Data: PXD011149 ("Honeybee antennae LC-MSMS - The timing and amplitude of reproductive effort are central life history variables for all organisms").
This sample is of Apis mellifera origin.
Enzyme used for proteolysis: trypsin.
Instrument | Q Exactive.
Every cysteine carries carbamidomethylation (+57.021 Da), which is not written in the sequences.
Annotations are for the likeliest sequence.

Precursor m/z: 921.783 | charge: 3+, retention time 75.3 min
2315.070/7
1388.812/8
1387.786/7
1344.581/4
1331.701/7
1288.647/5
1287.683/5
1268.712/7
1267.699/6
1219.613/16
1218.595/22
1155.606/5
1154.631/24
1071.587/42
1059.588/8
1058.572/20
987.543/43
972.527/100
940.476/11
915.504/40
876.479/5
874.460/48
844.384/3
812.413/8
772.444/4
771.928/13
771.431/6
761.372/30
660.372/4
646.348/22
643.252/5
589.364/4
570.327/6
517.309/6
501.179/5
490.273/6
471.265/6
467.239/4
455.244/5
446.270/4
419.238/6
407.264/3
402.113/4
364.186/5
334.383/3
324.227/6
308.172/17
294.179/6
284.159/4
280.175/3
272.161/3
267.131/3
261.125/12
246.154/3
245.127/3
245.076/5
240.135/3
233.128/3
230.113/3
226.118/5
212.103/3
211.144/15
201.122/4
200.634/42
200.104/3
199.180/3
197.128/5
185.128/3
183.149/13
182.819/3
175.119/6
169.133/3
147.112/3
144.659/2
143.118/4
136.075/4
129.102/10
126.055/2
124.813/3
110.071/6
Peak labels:
Imm-Y	136.075
y1	175.119
y2	246.154
internal-ATV	272.161
y4	446.270
y5	517.309
y6	646.348
y7	761.372
b7	812.413
b14-H2O²⁺	844.384
y8	874.460
b8	940.476
y9	987.543
y10	1058.572
y12	1287.683
Peptide call: KTEEPQVQYDEETQALIDEATVAR [almost certain, 99%]
Formula: C117H187N31O46; Monoisotopic mass: 2762.3246 Da; Matched intensity: 26%; Bonds covered: 12 of 23; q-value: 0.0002; Organism: Apis mellifera
Looks chimeric with: LSTPIIM(+15.99)VGPGTGIAPFR, charge 2, m/z 922.01; its peaks: b2 201.122, y3 419.238, y4 490.273, y9 915.504, y10 972.527, y11 1071.587, y13 1331.701